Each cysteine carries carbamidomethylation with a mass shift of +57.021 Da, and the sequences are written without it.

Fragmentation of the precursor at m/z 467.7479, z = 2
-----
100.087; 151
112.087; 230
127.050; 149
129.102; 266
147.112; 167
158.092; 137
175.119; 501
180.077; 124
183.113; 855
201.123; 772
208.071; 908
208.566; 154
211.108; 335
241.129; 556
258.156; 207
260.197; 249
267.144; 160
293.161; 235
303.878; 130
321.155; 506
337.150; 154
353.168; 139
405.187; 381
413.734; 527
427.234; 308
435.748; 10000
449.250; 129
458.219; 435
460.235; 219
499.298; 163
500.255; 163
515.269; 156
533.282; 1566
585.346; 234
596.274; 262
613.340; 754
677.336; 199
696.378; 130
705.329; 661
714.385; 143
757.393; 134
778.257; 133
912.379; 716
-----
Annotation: 175.119 y(1) +R, 677.336 y(5), 258.156 b(2) +TR, 499.298 b(4) +IQ, 613.340 b(5) +N, 158.092 y(1)-NH3, 500.255 y(4)-CH4SO, 241.129 b(2)-NH3, 696.378 b(6)-CH4SO, 585.346 a(5), 435.748 precursor-CH4SO^2+, 112.087 imm R-NH3
Sequences that fit:
  TRIQNM(+15.99)R [highly likely, 90%]
Modifications: oxidation on M6 | Elemental formula: C36H67N15O12S | Monoisotopic mass: 933.4814 Da

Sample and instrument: Sample source (organism): Homo sapiens. Sample details: material: right atrium biopsy; clinical group: mitral valve regurgitation; fraction: 4. The peptides come from proteins digested with trypsin. Fragmentation was carried out by HCD, with Q Exactive as the instrument.